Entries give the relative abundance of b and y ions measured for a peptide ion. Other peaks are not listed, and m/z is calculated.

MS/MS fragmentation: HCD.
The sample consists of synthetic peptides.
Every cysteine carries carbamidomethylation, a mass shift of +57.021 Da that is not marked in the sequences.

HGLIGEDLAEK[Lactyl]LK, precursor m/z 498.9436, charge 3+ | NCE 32
  147.113 ... 20 <y1>
  195.088 ... 8 <b2>
  239.642 ... 1 <b5²⁺>
  260.197 ... 15 <y2>
  295.181 ... 1 <y4²⁺>
  304.164 ... 15 <b6²⁺>
  308.172 ... 23 <b3>
  330.700 ... 5 <y5²⁺>
  361.677 ... 2 <b7²⁺>
  387.242 ... 6 <y6²⁺>
  421.256 ... 31 <b4>
  444.755 ... 2 <y7²⁺>
  460.313 ... 26 <y3>
  478.277 ... 20 <b5>
  509.277 ... 1 <y8²⁺>
  589.356 ... 43 <y4>
  607.320 ... 29 <b6>
  618.317 ... 1 <b11²⁺>
  660.393 ... 99 <y5>
  674.859 ... 2 <b12²⁺>
  722.347 ... 100 <b7>
  773.477 ... 19 <y6>
  835.431 ... 11 <b8>
  888.504 ... 16 <y7>
  906.468 ... 2 <b9>
  1035.510 ... 1 <b10>

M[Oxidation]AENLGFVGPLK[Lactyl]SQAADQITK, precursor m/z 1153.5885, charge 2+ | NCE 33
  147.113 ... 21 <y1>
  219.080 ... 55 <b2>
  248.160 ... 32 <y2>
  348.122 ... 46 <b3>
  361.245 ... 6 <y3>
  462.165 ... 53 <b4>
  489.303 ... 29 <y4>
  575.249 ... 50 <b5>
  604.330 ... 20 <y5>
  632.271 ... 8 <b6>
  675.367 ... 29 <y6>
  746.404 ... 37 <y7>
  779.339 ... 9 <b7>
  874.463 ... 10 <y8>
  961.495 ... 58 <y9>
  1145.566 ... 8 <b11>
  1161.611 ... 20 <y10>
  1371.748 ... 38 <y12>
  1428.769 ... 100 <y13>
  1527.838 ... 32 <y14>
  1674.906 ... 13 <y15>
  1731.928 ... 18 <y16>

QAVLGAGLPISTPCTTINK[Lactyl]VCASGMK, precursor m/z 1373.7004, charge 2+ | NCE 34
  147.113 ... 7 <y1>
  200.103 ... 44 <b2>
  278.153 ... 7 <y2>
  299.171 ... 100 <b3>
  335.175 ... 10 <y3>
  412.255 ... 36 <b4>
  422.207 ... 20 <y4>
  469.277 ... 27 <b5>
  493.244 ... 13 <y5>
  540.314 ... 18 <b6>
  597.336 ... 47 <b7>
  710.420 ... 32 <b8>

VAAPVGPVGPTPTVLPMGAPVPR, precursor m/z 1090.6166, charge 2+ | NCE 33
  171.113 ... 15 <b2>
  175.119 ... 8 <y1>
  242.150 ... 12 <b3>
  272.172 ... 14 <y2>
  339.203 ... 13 <b4>
  438.271 ... 7 <b5>
  468.293 ... 21 <y4>
  495.293 ... 17 <b6>
  539.330 ... 4 <y5>
  592.345 ... 4 <b7>
  596.352 ... 7 <y6>
  617.852 ... 10 <y12²⁺>
  668.376 ... 2 <y13²⁺>
  691.414 ... 8 <b8>
  716.903 ... 3 <y14²⁺>
  727.392 ... 2 <y7>
  745.413 ... 7 <y15²⁺>
  748.435 ... 7 <b9>
  824.445 ... 76 <y8>
  843.474 ... 20 <y17²⁺>
  871.985 ... 26 <y18²⁺>
  921.519 ... 1 <y19²⁺>
  937.529 ... 28 <y9>
  946.536 ... 3 <b11>
  970.045 ... 21 <y20²⁺>
  1005.564 ... 8 <y21²⁺>
  1036.597 ... 10 <y10>
  1137.645 ... 8 <y11>
  1234.698 ... 82 <y12>
  1335.745 ... 9 <y13>
  1356.789 ... 2 <b15>
  1432.798 ... 90 <y14>
  1489.820 ... 100 <y15>
  1588.888 ... 9 <y16>
  1685.941 ... 30 <y17>
  1742.962 ... 22 <y18>
  1842.031 ... 6 <y19>
  1939.083 ... 2 <y20>

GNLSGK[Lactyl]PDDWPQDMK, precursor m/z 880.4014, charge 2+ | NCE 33
  147.113 ... 28 <y1>
  172.072 ... 29 <b2>
  278.153 ... 8 <y2>
  285.156 ... 11 <b3>
  372.188 ... 9 <b4>
  393.180 ... 12 <y3>
  429.209 ... 6 <b5>
  521.239 ... 5 <y4>
  566.242 ... 5 <y9²⁺>
  618.292 ... 86 <y5>
  620.286 ... 4 <b11²⁺>
  629.325 ... 9 <b6>
  804.371 ... 28 <y6>
  919.398 ... 10 <y7>
  1131.478 ... 100 <y9>
  1475.647 ... 5 <y12>

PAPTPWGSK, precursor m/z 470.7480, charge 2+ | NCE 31
  147.113 ... 7 <y1>
  169.097 ... 100 <b2>
  266.150 ... 1 <b3>
  287.653 ... 3 <y5²⁺>
  291.166 ... 12 <y3>
  338.177 ... 1 <y6²⁺>
  367.198 ... 2 <b4>
  386.703 ... 23 <y7²⁺>
  422.222 ... 2 <y8²⁺>
  477.246 ... 3 <y4>
  574.298 ... 61 <y5>
  675.346 ... 10 <y6>
  707.351 ... 1 <b7>
  772.399 ... 36 <y7>
  843.436 ... 6 <y8>

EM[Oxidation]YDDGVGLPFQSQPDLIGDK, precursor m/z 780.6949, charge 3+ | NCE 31
  147.113 ... 32 <y1>
  277.085 ... 14 <b2>
  319.161 ... 53 <y3>
  379.208 ... 20 <y7²⁺>
  440.149 ... 4 <b3>
  545.329 ... 23 <y5>
  550.783 ... 5 <y10²⁺>
  555.176 ... 4 <b4>
  660.356 ... 13 <y6>
  670.202 ... 3 <b5>
  672.843 ... 28 <y12²⁺>
  727.224 ... 7 <b6>
  729.385 ... 7 <y13²⁺>
  757.409 ... 100 <y7>
  826.292 ... 8 <b7>
  883.314 ... 21 <b8>
  885.468 ... 9 <y8>
  893.455 ... 3 <y17²⁺>
  972.500 ... 43 <y9>
  996.398 ... 15 <b9>
  1093.451 ... 2 <b10>
  1100.558 ... 18 <y10>
  1247.627 ... 10 <y11>
  1344.679 ... 29 <y12>
  1514.785 ... 2 <y14>

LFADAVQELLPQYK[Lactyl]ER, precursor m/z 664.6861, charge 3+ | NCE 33
  175.119 ... 9 <y1>
  261.160 ... 6 <b2>
  304.162 ... 2 <y2>
  332.197 ... 1 <b3>
  334.174 ... 1 <y4²⁺>
  398.203 ... 1 <y5²⁺>
  446.730 ... 27 <y6²⁺>
  447.224 ... 10 <b4>
  503.272 ... 1 <y7²⁺>
  504.278 ... 5 <y3>
  518.261 ... 5 <b5>
  617.329 ... 6 <b6>
  667.341 ... 16 <y4>
  688.364 ... 1 <y10²⁺>
  745.388 ... 4 <b7>
  795.400 ... 11 <y5>
  874.430 ... 14 <b8>
  892.452 ... 100 <y6>
  987.515 ... 3 <b9>
  1005.536 ... 9 <y7>
  1118.620 ... 3 <y8>
  1247.663 ... 2 <y9>
  1375.722 ... 1 <y10>

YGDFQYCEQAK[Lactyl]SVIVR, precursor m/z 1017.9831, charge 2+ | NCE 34
  175.119 ... 100 <y1>
  274.187 ... 16 <y2>
  336.119 ... 60 <b3>
  387.271 ... 18 <y3>
  573.372 ... 28 <y5>
  773.488 ... 15 <y6>
  774.309 ... 21 <b6>
  844.525 ... 22 <y7>
  972.584 ... 25 <y8>
  1101.626 ... 21 <y9>

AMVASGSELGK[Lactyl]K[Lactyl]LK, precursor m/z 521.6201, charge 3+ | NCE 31
  147.113 ... 100 <y1>
  203.085 ... 57 <b2>
  260.197 ... 17 <y2>
  302.153 ... 24 <b3>
  330.718 ... 10 <y4²⁺>
  359.229 ... 1 <y5²⁺>
  373.190 ... 7 <b4>
  415.771 ... 14 <y6²⁺>
  460.222 ... 2 <b5>
  460.313 ... 12 <y3>
  517.244 ... 2 <b6>
  552.319 ... 3 <y9²⁺>
  595.835 ... 1 <y10²⁺>
  604.276 ... 4 <b7>
  631.354 ... 1 <y11²⁺>
  660.429 ... 11 <y4>
  680.888 ... 8 <y12²⁺>
  717.451 ... 88 <y5>
  733.319 ... 4 <b8>
  746.408 ... 3 <y13²⁺>
  830.535 ... 28 <y6>
  846.403 ... 1 <b9>
  959.577 ... 6 <y7>
  1046.609 ... 3 <y8>
  1103.631 ... 1 <y9>
  1190.663 ... 8 <y10>
  1303.656 ... 1 <b12>

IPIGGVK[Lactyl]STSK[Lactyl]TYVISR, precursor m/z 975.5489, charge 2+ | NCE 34
  175.119 ... 38 <y1>
  211.144 ... 100 <b2>
  262.151 ... 31 <y2>
  324.228 ... 13 <b3>
  375.235 ... 36 <y3>
  381.250 ... 13 <b4>
  438.271 ... 11 <b5>
  474.303 ... 15 <y4>
  537.340 ... 8 <b6>
  637.367 ... 12 <y5>
  737.456 ... 7 <b7>
  738.414 ... 19 <y6>
  919.007 ... 7 <y16²⁺>
  938.531 ... 15 <y7>
  1025.563 ... 23 <y8>
  1126.610 ... 29 <y9>
  1213.642 ... 88 <y10>
  1413.758 ... 50 <y11>
  1512.827 ... 8 <y12>
  1626.870 ... 33 <y14>
  1739.954 ... 8 <y15>